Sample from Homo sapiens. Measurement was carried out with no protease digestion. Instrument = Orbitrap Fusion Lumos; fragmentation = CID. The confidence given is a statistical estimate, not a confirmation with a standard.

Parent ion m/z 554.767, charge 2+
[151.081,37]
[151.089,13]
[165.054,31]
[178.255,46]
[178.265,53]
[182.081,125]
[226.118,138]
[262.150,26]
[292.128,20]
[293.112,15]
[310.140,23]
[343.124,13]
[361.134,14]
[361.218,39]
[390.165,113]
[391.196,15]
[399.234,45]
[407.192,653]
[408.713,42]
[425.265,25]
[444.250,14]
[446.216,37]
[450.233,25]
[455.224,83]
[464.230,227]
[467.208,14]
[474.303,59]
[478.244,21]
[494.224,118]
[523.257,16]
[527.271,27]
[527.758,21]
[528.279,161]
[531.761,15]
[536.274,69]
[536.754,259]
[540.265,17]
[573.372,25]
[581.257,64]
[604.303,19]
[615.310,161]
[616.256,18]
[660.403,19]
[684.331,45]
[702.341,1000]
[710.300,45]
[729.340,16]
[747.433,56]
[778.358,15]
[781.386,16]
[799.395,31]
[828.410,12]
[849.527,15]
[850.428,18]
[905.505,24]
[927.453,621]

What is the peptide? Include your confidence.
REIESSPQY
Posterior probability: 99%
Other candidates: none close

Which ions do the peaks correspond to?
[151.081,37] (?)
[151.089,13] (?)
[165.054,31] (?)
[178.255,46] (?)
[178.265,53] (?)
[182.081,125] (y1)
[226.118,138] (internal-PQ)
[262.150,26] (?)
[292.128,20] (y2-18)
[293.112,15] (y2-17)
[310.140,23] (y2)
[343.124,13] (?)
[361.134,14] (?)
[361.218,39] (?)
[390.165,113] (y3-17)
[391.196,15] (b7-18^2+)
[399.234,45] (b3)
[407.192,653] (y3)
[408.713,42] (?)
[425.265,25] (?)
[444.250,14] (?)
[446.216,37] (?)
[450.233,25] (?)
[455.224,83] (b8-18^2+)
[464.230,227] (b8^2+)
[467.208,14] (?)
[474.303,59] (?)
[478.244,21] (?)
[494.224,118] (y4)
[523.257,16] (?)
[527.271,27] (?)
[527.758,21] (?)
[528.279,161] (b4)
[531.761,15] (?)
[536.274,69] (?)
[536.754,259] (?)
[540.265,17] (?)
[573.372,25] (?)
[581.257,64] (y5)
[604.303,19] (?)
[615.310,161] (b5)
[616.256,18] (?)
[660.403,19] (?)
[684.331,45] (b6-18)
[702.341,1000] (b6)
[710.300,45] (y6)
[729.340,16] (?)
[747.433,56] (?)
[778.358,15] (?)
[781.386,16] (b7-18)
[799.395,31] (b7)
[828.410,12] (?)
[849.527,15] (?)
[850.428,18] (?)
[905.505,24] (?)
[927.453,621] (b8)

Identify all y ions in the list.
y1, y2, y3, y4, y5 and y6.

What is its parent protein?
Ataxin-2-like protein (ATXN2L, Q8WWM7), residues 301 to 309.